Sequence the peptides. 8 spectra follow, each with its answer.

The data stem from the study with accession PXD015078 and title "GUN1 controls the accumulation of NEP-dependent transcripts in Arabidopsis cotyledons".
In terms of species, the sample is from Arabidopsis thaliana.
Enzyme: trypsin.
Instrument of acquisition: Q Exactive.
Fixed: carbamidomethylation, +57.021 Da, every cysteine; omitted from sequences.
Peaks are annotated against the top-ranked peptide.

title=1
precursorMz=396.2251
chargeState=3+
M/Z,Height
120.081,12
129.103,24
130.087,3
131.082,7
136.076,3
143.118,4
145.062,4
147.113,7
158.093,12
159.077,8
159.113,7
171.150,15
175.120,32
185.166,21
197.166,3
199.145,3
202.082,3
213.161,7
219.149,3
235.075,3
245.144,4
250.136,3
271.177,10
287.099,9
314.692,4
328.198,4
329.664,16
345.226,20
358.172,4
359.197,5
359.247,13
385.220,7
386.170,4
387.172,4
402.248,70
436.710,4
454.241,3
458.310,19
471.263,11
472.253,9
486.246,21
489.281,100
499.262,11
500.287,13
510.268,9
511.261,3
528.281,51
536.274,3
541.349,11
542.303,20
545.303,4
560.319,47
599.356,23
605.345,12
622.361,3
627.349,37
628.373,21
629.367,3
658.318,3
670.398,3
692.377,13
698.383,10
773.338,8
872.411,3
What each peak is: 175.120: y_1 +R, 345.226: y_3 +GL, 402.248: y_4 +G, 489.281: y_5 +S, 245.144: y_5++, 560.319: y_6 +A, 471.263: b_5, 528.281: b_6 +G, 627.349: b_7 +V, 698.383: b_8 +A, 158.093: y_1-NH3, 271.177: y_2-NH3, 328.198: y_3-NH3, 385.220: y_4-NH3, 472.253: y_5-NH3, 542.303: y_6-H2O, 510.268: b_6-H2O, 500.287: a_6, 599.356: a_7, 131.082: AS-CO internal, 145.062: SG internal, 159.077: AS internal, 202.082: SGG internal, 287.099: DGGG internal
Proposed peptide: KLDGGGVASGGLR (very strong, 99%)
Calculated mass: 1185.6466 Da
Precursor mass error: +5.8 ppm
Share of listed intensity explained: 62%
Bond coverage: 7 of 12
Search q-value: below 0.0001
Neutral mass: 1185.653 Da

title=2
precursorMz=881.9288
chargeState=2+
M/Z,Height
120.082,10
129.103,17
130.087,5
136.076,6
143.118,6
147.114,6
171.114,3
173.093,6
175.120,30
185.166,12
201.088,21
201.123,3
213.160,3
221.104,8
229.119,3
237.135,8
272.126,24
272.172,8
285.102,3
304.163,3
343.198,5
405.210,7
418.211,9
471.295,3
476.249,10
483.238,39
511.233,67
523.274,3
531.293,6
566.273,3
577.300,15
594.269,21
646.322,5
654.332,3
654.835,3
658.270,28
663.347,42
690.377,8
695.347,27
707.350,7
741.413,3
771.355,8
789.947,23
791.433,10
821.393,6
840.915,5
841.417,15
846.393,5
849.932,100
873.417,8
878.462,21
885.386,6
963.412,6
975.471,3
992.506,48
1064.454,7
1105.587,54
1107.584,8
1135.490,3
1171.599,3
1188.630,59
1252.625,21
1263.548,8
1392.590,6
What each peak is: 175.120: y_1 +R, 304.163: y_2 +E, 405.210: y_3 +T, 476.249: y_4 +A, 577.300: y_5 +T, 690.377: y_6 +L, 791.433: y_7 +T, 878.462: y_8 +S, 992.506: y_9 +N, 1105.587: y_10 +L, 1252.625: y_11 +M[+15.9949], 695.347: y_12++ +H, 511.233: b_4, 658.270: b_5 +M[+15.9949], 771.355: b_6 +L, 975.471: y_9-NH3, 1188.630: y_11-CH4SO, 663.347: y_12-CH4SO++, 594.269: b_5-CH4SO, 707.350: b_6-CH4SO, 821.393: b_7-CH4SO, 483.238: a_4, 849.932: parent-CH4SO++, 873.417: parent-NH3++, 173.093: TA internal, 237.135: VH internal, 285.102: HM[+15.9949] internal, 136.076: imm. Y
Proposed peptide: [-17.0265]-QYVHM[+15.9949]LNSTLTATER (very strong, 99%)
Calculated mass: 1761.8356 Da
Precursor mass error: +4.2 ppm
Share of listed intensity explained: 71%
Bond coverage: 12 of 14
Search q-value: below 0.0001
Neutral mass: 1761.843 Da

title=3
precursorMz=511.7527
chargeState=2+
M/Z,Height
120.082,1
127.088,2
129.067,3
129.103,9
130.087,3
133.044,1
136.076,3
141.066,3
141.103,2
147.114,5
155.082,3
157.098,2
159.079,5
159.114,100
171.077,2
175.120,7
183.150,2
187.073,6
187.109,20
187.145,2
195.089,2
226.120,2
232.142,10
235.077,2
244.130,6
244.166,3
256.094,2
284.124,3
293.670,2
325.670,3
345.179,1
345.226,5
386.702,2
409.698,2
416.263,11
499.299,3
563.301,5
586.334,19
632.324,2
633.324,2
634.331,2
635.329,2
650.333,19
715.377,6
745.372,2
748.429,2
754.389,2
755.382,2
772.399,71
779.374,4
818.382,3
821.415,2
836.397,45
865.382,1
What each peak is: 175.120: y_1 +R, 232.142: y_2 +G, 345.226: y_3 +L, 416.263: y_4 +A, 563.301: y_5 +M[+15.9949], 650.333: y_6 +S, 325.670: y_6++, 779.374: y_7 +E, 836.397: y_8 +G, 187.109: b_2 +SV, 244.130: b_3 +G, 499.299: y_5-CH4SO, 586.334: y_6-CH4SO, 632.324: y_6-H2O, 293.670: y_6-CH4SO++, 715.377: y_7-CH4SO, 772.399: y_8-CH4SO, 818.382: y_8-H2O, 409.698: y_8-H2O++, 226.120: b_3-H2O, 159.114: a_2, 129.103: VG-CO internal, 157.098: VG internal, 159.079: GE-CO internal, 187.073: GE internal, 235.077: SM[+15.9949] internal
Proposed peptide: SVGESM[+15.9949]ALGR (very strong, 99%)
Calculated mass: 1021.4862 Da
Precursor mass error: +4.5 ppm
Share of listed intensity explained: 86%
Bond coverage: 8 of 9
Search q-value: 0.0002
Neutral mass: 1021.491 Da

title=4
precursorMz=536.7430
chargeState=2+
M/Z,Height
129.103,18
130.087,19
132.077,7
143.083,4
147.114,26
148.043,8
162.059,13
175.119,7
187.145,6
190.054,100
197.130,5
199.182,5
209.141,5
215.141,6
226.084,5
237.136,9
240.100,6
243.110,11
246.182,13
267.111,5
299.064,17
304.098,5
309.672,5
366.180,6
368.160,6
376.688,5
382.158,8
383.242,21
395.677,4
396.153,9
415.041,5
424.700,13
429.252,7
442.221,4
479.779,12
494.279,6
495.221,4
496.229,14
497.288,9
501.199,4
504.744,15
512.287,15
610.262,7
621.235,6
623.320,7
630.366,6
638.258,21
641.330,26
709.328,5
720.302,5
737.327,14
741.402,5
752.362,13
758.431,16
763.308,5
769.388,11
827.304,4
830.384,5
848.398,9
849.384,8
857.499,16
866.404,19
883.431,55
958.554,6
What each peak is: 147.114: y_1 +K, 246.182: y_2 +V, 383.242: y_3 +H, 512.287: y_4 +E, 641.330: y_5 +E, 769.388: y_6 +Q, 883.431: y_7 +N, 442.221: y_7++, 190.054: b_1 +[+42.0106]-M[+15.9949], 304.098: b_2 +N, 827.304: b_6, 129.103: y_1-H2O, 130.087: y_1-NH3, 494.279: y_4-H2O, 623.320: y_5-H2O, 752.362: y_6-NH3, 376.688: y_6-NH3++, 866.404: y_7-NH3, 240.100: b_2-CH4SO, 368.160: b_3-CH4SO, 763.308: b_6-CH4SO, 162.059: a_1, 504.744: parent-CH4SO++, 209.141: HV-CO internal, 237.136: HV internal, 243.110: NQ internal, 267.111: EH internal, 366.180: EHV internal, 396.153: EEH internal, 495.221: EEHV internal, 501.199: NQEE internal
Proposed peptide: [+42.0106]-M[+15.9949]NQEEHVK (very strong, 99%)
Calculated mass: 1071.4655 Da
Precursor mass error: +5.5 ppm
Share of listed intensity explained: 63%
Bond coverage: 7 of 7
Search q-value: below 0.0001
Neutral mass: 1071.471 Da

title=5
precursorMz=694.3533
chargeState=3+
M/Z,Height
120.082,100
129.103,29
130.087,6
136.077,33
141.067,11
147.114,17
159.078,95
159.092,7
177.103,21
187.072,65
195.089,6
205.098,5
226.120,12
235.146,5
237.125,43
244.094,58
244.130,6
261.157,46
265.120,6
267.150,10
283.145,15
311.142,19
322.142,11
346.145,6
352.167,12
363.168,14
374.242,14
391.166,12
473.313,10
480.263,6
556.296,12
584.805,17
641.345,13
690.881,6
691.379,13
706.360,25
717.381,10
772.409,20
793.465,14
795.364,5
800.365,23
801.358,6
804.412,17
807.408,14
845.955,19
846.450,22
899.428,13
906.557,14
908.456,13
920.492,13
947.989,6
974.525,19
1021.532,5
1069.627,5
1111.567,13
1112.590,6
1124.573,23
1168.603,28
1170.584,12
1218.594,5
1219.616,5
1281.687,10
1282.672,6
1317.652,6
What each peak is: 147.114: y_1 +K, 261.157: y_2 +N, 374.242: y_3 +I, 473.313: y_4 +V, 717.381: y_6 +ED, 804.412: y_7 +S, 974.525: y_9 +GI, 1111.567: y_10 +H, 556.296: y_10++, 1168.603: y_11 +G, 584.805: y_11++, 1281.687: y_12 +I, 641.345: y_12++, 690.881: y_13++ +V, 772.409: y_14++ +Y, 845.955: y_15++ +F, 947.989: y_17++ +GF, 187.072: b_2 +DA, 244.094: b_3 +G, 391.166: b_4 +F, 800.365: b_7 +FYV, 129.103: y_1-H2O, 130.087: y_1-NH3, 244.130: y_2-NH3, 159.078: a_2, 363.168: a_4, 177.103: GF-CO internal, 195.089: GH internal, 205.098: GF internal, 283.145: FY-CO internal, 311.142: FY internal, 352.167: GFF internal, 120.082: imm. F, 136.077: imm. Y, 846.450: y_15++ 13C
Proposed peptide: DAGFFYVIGHGISEDVINK (very strong, 99%)
Calculated mass: 2080.0266 Da
Precursor mass error: +5.5 ppm
Share of listed intensity explained: 72%
Bond coverage: 15 of 18
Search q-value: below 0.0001
Neutral mass: 2080.038 Da

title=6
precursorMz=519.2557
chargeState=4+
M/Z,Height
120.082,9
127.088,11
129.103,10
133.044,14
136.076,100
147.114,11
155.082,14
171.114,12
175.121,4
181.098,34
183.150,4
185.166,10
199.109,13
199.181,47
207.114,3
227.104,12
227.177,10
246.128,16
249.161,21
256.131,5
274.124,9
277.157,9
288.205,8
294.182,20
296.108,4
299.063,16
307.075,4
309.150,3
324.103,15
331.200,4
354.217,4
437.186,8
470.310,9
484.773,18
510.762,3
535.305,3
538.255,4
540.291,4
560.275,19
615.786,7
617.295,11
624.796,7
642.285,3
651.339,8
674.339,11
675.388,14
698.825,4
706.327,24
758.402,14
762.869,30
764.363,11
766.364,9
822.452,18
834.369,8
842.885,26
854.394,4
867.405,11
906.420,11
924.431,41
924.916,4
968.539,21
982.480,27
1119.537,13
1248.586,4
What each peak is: 147.114: y_1 +K, 331.200: y_3 +PS, 675.388: y_6 +STR, 822.452: y_7 +F, 982.480: y_8 +C, 1119.537: y_9 +H, 560.275: y_9++, 1248.586: y_10 +E, 624.796: y_10++, 706.327: y_11++ +Y, 762.869: y_12++ +L, 842.885: y_13++ +C, 924.431: y_14++ +Y, 227.177: b_2 +II, 129.103: y_1-H2O, 615.786: y_10-H2O++, 834.369: y_13-NH3++, 199.181: a_2, 246.128: CL-CO internal, 249.161: IY-CO internal, 274.124: CL internal, 277.157: IY internal, 296.108: YC-CO internal, 324.103: YC internal, 437.186: IYC internal, 120.082: imm. F, 133.044: imm. C(cam), 136.076: imm. Y
Proposed peptide: IIYCLYEHCFSTRPSK (very strong, 99%)
Calculated mass: 2072.9812 Da
Precursor mass error: +6.0 ppm
Share of listed intensity explained: 61%
Bond coverage: 11 of 15
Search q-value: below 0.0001
Neutral mass: 2072.994 Da

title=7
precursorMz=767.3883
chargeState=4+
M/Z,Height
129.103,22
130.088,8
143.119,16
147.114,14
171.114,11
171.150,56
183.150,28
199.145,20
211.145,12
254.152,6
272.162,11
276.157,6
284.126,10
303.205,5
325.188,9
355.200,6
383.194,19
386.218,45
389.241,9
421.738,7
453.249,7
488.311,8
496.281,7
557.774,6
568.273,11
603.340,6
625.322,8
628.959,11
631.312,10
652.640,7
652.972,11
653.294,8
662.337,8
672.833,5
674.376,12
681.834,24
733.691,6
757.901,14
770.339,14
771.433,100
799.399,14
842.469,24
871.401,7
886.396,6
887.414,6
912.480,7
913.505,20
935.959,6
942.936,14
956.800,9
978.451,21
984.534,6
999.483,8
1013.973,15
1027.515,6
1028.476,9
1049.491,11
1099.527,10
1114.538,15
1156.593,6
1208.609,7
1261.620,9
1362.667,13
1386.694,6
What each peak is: 147.114: y_1 +K, 276.157: y_2 +E, 389.241: y_3 +I, 488.311: y_4 +V, 603.340: y_5 +D, 674.376: y_6 +A, 771.433: y_7 +P, 386.218: y_7++, 842.469: y_8 +A, 421.738: y_8++, 913.505: y_9 +A, 984.534: y_10 +A, 1156.593: y_12 +GD, 1386.694: y_14 +TE, 956.800: y_27+++, 199.145: b_2 +VV, 129.103: y_1-H2O, 130.088: y_1-NH3, 171.150: a_2, 183.150: PI-CO internal, 211.145: PI internal, 284.126: PAD internal, 325.188: PIN internal, 355.200: PKE internal, 383.194: PADV internal, 453.249: PINQ internal, 496.281: PADVI internal, 568.273: PINQD internal, 625.322: PADVIE internal
Proposed peptide: VVPINQDSDTKPKEETEGDAAAPADVIEK (strong, 90%)
Calculated mass: 3065.5041 Da
Precursor mass error: +6.5 ppm
Share of listed intensity explained: 59%
Bond coverage: 13 of 28
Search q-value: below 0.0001
Neutral mass: 3065.524 Da

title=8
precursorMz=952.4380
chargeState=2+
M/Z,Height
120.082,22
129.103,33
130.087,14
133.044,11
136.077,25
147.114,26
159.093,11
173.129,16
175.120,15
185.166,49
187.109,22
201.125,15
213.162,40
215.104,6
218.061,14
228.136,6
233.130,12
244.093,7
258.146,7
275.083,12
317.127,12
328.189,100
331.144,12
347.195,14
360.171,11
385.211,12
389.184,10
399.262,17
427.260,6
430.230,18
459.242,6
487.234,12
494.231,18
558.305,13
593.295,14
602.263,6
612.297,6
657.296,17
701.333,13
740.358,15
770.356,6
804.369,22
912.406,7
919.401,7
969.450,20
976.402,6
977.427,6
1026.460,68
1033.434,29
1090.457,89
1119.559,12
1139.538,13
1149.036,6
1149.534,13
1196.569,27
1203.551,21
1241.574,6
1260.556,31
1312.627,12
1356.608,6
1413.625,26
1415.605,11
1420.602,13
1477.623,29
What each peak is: 147.114: y_1 +K, 347.195: y_3 +AE, 494.231: y_4 +M[+15.9949], 657.296: y_5 +Y, 804.369: y_6 +F, 919.401: y_7 +D, 976.402: y_8 +G, 1033.434: y_9 +G, 1090.457: y_10 +G, 1203.551: y_11 +I, 602.263: y_11++, 1260.556: y_12 +G, 1420.602: y_13 +C, 1477.623: y_14 +G, 213.162: b_2 +VL, 328.189: b_3 +D, 427.260: b_4 +V, 701.333: b_7 +GCG, 129.103: y_1-H2O, 130.087: y_1-NH3, 258.146: y_2-H2O, 430.230: y_4-CH4SO, 593.295: y_5-CH4SO, 1026.460: y_10-CH4SO, 1139.538: y_11-CH4SO, 1196.569: y_12-CH4SO, 1413.625: y_14-CH4SO, 185.166: a_2, 399.262: a_4, 187.109: DV-CO internal, 215.104: DV internal, 218.061: GC internal, 228.136: GIG internal, 275.083: GCG internal, 331.144: CGI internal, 385.211: LDVG internal, 120.082: imm. F, 133.044: imm. C(cam), 136.077: imm. Y
Proposed peptide: VLDVGCGIGGGDFYM[+15.9949]AEK (very strong, 99%)
Calculated mass: 1902.8492 Da
Precursor mass error: +6.4 ppm
Share of listed intensity explained: 78%
Bond coverage: 15 of 17
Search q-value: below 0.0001
Neutral mass: 1902.861 Da